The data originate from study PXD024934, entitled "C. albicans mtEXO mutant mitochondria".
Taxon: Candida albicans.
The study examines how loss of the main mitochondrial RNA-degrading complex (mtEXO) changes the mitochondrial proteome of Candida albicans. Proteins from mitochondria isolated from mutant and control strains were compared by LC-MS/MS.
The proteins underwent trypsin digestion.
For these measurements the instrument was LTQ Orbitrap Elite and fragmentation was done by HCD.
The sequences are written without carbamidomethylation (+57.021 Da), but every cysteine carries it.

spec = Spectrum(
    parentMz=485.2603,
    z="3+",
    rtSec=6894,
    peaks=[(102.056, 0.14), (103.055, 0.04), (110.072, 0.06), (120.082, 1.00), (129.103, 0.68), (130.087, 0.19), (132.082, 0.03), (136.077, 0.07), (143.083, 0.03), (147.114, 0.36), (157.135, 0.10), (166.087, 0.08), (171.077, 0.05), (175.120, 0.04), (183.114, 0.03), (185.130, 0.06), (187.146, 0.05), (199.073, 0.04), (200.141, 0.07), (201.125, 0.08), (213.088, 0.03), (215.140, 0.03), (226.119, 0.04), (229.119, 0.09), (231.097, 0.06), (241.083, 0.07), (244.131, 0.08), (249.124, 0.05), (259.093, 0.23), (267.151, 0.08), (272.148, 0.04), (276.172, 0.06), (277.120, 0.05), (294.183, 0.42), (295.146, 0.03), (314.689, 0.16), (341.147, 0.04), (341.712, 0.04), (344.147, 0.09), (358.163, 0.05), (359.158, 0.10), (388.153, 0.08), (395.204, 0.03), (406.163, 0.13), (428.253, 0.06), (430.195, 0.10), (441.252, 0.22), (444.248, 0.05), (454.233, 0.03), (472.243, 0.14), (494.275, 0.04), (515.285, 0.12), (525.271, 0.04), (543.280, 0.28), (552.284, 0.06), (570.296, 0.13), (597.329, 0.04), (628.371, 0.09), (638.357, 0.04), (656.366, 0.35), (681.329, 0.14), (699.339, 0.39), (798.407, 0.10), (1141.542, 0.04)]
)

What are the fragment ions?
147.114 -> y1 +K, 294.183 -> y2 +F, 441.252 -> y3 +F, 570.296 -> y4 +E, 699.339 -> y5 +E, 798.407 -> y6 +V, 1141.542 -> y9 +DDL, 185.130 -> b2 +LA, 428.253 -> b4 +KD, 543.280 -> b5 +D, 656.366 -> b6 +L, 129.103 -> y1-H2O, 130.087 -> y1-NH3, 276.172 -> y2-H2O, 552.284 -> y4-H2O, 681.329 -> y5-H2O, 525.271 -> b5-H2O, 638.357 -> b6-H2O, 157.135 -> a2, 515.285 -> a5, 628.371 -> a6, 200.141 -> int. AK, 201.125 -> int. DL-CO, 229.119 -> int. DL, 231.097 -> int. EE-CO, 241.083 -> int. EE-H2O, 244.131 -> int. KD, 249.124 -> int. EF-CO, 259.093 -> int. EE, 267.151 -> int. FF-CO, 277.120 -> int. EF, 295.146 -> int. FF, 344.147 -> int. DDL, 358.163 -> int. VEE, 359.158 -> int. KDD, 388.153 -> int. EEF-H2O, 406.163 -> int. EEF, 430.195 -> int. AKDD, 472.243 -> int. KDDL, 102.056 -> imm E, 120.082 -> imm F

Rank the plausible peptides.
LAKDDLVEEFFK
Assignment confidence: 99%

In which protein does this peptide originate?
proline--tRNA ligase (CAALFM_C703660CA, Q59R20), residues 70 to 81.

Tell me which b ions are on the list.
b2, b4, b5 and b6.